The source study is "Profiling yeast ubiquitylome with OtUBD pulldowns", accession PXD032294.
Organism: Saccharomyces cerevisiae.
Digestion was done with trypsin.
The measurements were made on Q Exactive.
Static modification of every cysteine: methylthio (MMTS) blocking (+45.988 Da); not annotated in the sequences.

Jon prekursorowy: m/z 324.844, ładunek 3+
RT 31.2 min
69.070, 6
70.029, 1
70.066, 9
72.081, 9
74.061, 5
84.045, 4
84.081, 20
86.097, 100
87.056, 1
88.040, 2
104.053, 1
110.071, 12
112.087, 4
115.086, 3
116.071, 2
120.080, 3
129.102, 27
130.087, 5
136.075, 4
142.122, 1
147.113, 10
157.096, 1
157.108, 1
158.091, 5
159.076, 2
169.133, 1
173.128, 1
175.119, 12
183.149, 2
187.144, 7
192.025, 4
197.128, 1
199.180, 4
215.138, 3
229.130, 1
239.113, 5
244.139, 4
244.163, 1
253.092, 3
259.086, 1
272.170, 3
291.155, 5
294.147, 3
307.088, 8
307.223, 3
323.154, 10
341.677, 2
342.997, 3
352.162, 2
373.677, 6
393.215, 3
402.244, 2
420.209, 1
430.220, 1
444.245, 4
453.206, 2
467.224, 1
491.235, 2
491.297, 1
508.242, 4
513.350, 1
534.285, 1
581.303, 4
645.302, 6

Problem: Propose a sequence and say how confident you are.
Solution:
* ILTHDVM[Oxidation]K 99%

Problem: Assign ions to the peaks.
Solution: 72.081 -> immonium V | 74.061 -> y1^2 | 84.081 -> immonium K-NH3 | 86.097 -> immonium L/I | 88.040 -> immonium D | 104.053 -> immonium M | 110.071 -> immonium H | 129.102 -> y1-H2O | 130.087 -> y1-NH3 | 147.113 -> y1 | 187.144 -> internal-LT-CO | 197.128 -> internal-LT-H2O | 199.180 -> a2 | 215.138 -> internal-LT | 239.113 -> internal-TH | 253.092 -> internal-HD | 291.155 -> y5-CH4SO^2 | 294.147 -> y2 | 323.154 -> y5^2 | 341.677 -> y6-CH4SO^2 | 352.162 -> internal-HDV | 373.677 -> y6^2 | 393.215 -> y3 | 430.220 -> y7^2 | 444.245 -> y4-CH4SO | 453.206 -> internal-THDV | 467.224 -> internal-LTHD | 508.242 -> y4 | 581.303 -> y5-CH4SO | 645.302 -> y5

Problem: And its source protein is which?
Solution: Calcium-transporting ATPase 1 (PMR1, P13586), residues 806 to 813.